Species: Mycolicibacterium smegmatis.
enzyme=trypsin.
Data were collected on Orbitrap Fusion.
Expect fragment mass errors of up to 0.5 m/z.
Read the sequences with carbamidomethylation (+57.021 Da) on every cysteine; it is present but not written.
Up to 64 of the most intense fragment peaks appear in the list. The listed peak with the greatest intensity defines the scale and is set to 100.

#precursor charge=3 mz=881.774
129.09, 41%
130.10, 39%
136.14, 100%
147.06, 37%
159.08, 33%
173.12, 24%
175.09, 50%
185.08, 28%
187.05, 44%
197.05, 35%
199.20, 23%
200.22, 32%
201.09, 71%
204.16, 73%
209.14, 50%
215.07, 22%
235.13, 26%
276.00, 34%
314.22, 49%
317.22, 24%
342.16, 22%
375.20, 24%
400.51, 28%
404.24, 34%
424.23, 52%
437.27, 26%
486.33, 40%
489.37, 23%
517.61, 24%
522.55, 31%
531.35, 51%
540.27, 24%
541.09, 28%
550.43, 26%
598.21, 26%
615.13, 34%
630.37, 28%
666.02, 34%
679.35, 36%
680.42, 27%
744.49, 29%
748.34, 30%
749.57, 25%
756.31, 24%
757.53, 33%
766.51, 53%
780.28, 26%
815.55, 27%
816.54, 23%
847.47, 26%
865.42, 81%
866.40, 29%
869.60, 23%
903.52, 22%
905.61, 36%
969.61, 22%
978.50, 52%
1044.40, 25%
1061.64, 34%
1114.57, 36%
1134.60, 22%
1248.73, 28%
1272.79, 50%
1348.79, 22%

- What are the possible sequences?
  HANNLESVLTYEGTSEMHLLSIGK
P(correct): 0.99

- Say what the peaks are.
  147.06 (y1) | 204.16 (y2) | 317.22 (y3) | 159.08 (y3++) | 404.24 (y4) | 630.37 (y6) | 1114.57 (y10) | 1272.79 (y12) | 522.55 (y14+++) | 209.14 (b2) | 437.27 (b4) | 276.00 (b5++) | 679.35 (b6) | 865.42 (b8) | 978.50 (b9) | 540.27 (b10++) | 129.09 (y1-H2O) | 748.34 (b7-H2O) | 847.47 (b8-H2O) | 756.31 (b14-H2O++) | 136.14 (imm(Y)) | 866.40 (b8 isotope)

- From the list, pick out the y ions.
  y1, y2, y3, y4, y6, y10, y12 and y14.

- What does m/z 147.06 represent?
  At m/z 147.06 the ion is y1, which denotes the last residue (K), charge 1+.